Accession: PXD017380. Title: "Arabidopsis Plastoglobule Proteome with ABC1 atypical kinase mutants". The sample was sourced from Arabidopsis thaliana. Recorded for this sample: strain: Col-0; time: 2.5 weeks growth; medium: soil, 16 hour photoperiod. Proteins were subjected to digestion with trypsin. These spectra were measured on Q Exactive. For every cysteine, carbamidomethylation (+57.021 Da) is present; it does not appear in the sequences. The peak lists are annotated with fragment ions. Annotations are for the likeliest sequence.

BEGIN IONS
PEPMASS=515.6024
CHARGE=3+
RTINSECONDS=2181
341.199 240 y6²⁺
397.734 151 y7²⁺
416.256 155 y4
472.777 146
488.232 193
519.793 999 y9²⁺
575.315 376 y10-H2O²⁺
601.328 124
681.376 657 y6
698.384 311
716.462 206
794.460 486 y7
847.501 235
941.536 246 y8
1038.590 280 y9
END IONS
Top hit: ETFEPFLHQLGAR
Estimated probability: 0.90
Elemental formula: C71H105N19O20
Theoretical neutral mass: 1543.7783 Da
Error: +4.6 ppm
Intensity explained: 75%
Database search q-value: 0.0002
Neutral mass: 1543.785 Da